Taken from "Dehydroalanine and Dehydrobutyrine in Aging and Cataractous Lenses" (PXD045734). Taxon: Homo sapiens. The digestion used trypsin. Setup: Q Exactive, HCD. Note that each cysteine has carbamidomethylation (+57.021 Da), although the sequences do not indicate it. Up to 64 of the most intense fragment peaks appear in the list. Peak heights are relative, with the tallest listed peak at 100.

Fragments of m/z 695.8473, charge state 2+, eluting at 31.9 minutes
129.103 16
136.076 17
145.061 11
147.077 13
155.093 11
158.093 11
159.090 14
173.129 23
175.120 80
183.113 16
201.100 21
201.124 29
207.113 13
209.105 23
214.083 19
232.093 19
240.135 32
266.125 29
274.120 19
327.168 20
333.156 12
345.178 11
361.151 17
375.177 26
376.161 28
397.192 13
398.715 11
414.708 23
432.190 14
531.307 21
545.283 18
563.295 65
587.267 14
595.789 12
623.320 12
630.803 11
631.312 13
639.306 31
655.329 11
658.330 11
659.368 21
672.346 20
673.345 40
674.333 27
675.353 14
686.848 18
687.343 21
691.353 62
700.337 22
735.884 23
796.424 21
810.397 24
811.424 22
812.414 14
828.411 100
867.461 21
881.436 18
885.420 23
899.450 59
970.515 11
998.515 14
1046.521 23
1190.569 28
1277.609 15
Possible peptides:
1. LSGSFAHQGLW[Dioxidation]R 0.90
PTMs: dioxidation on W11; Formula: C62H91N19O18; Error: +0.8 ppm; Cleavages seen: 9 of 11; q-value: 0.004; Protein: Lens fiber membrane intrinsic protein (LIM2, P55344)
Matched peaks: 175.120: y1 | 563.295: y4 | 691.353: y5 | 899.450: y7 | 1046.521: y8 | 1190.569: y10 | 595.789: y10^2+ | 1277.609: y11 | 639.306: y11^2+ | 201.124: b2 | 345.178: b4 | 700.337: b7 | 828.411: b8 | 414.708: b8^2+ | 885.420: b9 | 998.515: b10 | 158.093: y1-NH3 | 375.177: y2-H2O | 376.161: y2-NH3 | 545.283: y4-H2O | 674.333: y5-NH3 | 183.113: b2-H2O | 240.135: b3-H2O | 327.168: b4-H2O | 810.397: b8-H2O | 173.129: a2 | 672.346: a7 | 970.515: a10 | 686.848: precursor-H2O^2+ | 687.343: precursor-NH3^2+ | 145.061: internal SG | 209.105: internal AH | 214.083: internal SGS-H2O | 232.093: internal SGS | 266.125: internal HQ | 159.090: imm(W)